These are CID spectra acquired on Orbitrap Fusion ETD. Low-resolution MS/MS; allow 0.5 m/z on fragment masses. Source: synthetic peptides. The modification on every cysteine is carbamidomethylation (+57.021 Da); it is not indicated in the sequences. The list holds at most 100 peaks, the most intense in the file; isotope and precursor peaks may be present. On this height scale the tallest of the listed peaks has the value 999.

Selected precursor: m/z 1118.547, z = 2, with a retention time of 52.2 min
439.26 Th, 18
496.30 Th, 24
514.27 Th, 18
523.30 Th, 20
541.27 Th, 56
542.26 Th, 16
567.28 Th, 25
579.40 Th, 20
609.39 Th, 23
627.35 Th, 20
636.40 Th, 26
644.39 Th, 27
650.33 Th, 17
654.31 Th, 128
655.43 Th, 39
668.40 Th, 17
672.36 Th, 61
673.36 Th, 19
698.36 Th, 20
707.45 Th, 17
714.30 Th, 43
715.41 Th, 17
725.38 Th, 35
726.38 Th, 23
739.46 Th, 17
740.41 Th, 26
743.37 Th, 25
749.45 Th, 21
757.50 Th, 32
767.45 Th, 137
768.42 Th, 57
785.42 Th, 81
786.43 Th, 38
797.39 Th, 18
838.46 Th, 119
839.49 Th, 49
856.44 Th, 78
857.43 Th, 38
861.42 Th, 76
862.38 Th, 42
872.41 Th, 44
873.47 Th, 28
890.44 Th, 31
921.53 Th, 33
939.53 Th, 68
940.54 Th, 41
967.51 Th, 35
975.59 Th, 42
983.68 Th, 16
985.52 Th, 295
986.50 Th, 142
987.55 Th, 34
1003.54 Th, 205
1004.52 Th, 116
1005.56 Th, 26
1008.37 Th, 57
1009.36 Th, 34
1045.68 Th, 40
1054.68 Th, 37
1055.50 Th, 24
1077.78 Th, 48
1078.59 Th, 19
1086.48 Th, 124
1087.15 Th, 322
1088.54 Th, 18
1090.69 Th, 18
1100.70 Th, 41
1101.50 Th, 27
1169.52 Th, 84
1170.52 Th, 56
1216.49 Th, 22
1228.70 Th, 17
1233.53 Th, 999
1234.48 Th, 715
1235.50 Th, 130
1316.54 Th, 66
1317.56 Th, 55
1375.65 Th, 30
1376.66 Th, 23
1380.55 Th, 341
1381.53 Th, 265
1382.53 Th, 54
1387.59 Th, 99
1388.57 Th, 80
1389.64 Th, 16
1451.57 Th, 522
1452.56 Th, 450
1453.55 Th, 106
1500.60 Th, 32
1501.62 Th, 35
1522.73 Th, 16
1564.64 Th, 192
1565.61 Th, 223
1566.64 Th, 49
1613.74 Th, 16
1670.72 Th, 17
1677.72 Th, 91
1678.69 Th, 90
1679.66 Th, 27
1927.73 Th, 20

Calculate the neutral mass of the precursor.
Neutral mass: 2235.079 Da; formula: (m/z − 1.00728) × 2.

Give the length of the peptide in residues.
It has 19 residues.

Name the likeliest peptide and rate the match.
MGVGTLLIAM[+15.9949]PQFFM[+15.9949]EQYK
Posterior probability: 0.99
Other contenders: none in contention

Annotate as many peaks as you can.
1233.53 y9, 1234.48 y9 13C, 1451.57 y11, 1452.56 y11 13C, 1380.55 y10, 985.52 b10-H2O, 1381.53 y10 13C, 1565.61 y12 13C, 1003.54 b10, 1564.64 y12, 986.50 b10-H2O 13C, 767.45 b8-H2O, 654.31 b7-H2O, 838.46 b9-H2O, 1004.52 b10 13C, 1677.72 y13, 1678.69 y13 13C, 785.42 b8, 856.44 b9, 861.42 y6, 672.36 b7, 1008.37 y7, 541.27 b6-H2O, 714.30 y5, 862.38 y6 13C, 655.43 b7-H2O 13C, 786.43 b8 13C, 857.43 b9 13C, 1009.36 y7 13C, 757.50 a8, 1375.65 b13, 644.39 a7, 567.28 y4, 1376.66 b13 13C, 1216.49 y9-NH3, 673.36 b7 13C, 715.41 y5 13C, 1228.70 b12, 1522.73 b14, 542.26 b6-H2O 13C

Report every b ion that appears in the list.
b7, b8, b9, b10, b12, b13 and b14.

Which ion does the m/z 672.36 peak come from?
m/z 672.36 is identified as b7, representing the first 7 residues (MGVGTLL), charge 1+.

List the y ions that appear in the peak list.
y4, y5, y6, y7, y9, y10, y11, y12 and y13.